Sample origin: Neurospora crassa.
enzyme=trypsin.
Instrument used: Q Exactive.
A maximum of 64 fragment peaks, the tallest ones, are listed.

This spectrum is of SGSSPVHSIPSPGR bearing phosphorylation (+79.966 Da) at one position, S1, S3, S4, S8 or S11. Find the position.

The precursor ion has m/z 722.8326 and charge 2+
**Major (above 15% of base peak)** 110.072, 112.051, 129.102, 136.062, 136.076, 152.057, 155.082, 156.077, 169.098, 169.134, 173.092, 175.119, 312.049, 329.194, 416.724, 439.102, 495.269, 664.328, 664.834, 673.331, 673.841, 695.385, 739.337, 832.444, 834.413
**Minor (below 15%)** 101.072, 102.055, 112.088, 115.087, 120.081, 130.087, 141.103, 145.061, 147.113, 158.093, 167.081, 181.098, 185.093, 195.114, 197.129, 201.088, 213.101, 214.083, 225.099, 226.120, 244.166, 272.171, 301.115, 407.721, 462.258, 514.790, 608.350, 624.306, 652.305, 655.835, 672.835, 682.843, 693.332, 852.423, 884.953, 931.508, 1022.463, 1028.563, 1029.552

S11 accounts for b8 at 739.337 and b9 at 852.423, which S8 cannot do. Take b7 at 652.305, b8 at 739.337 and b9 at 852.423: this evidence fits S11 and not S4. b7 at 652.305, b8 at 739.337 and b9 at 852.423 will fit S11 but will not fit S3. The answer is S11, corresponding to SGSSPVHSIPS[Phospho]PGR.

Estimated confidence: confident
Annotated peaks:
- y1, 175.119
- y3, 329.194
- b2, 145.061
- b7, 652.305
- b8, 739.337
- b9, 852.423
- y1-NH3, 158.093
- y5-H3PO4, 495.269
- y6-H3PO4, 608.350
- y7-H3PO4, 695.385
- y8-H3PO4, 832.444
- y8-H3PO4^2, 416.724
- y9-H3PO4, 931.508
- y10-H3PO4, 1028.563
- y10-H3PO4^2, 514.790
- b3-H2O, 214.083
- b4-H2O, 301.115
- b9-H2O, 834.413
- a7, 624.306
- precursor-H3PO4^2, 673.841
- int PG, 155.082
- int SP-H2O, 167.081
- int PV-CO, 169.134
- int SP, 185.093
- int PV, 197.129
- int HS, 225.099
- imm. H, 110.072
- imm. R-NH3, 112.088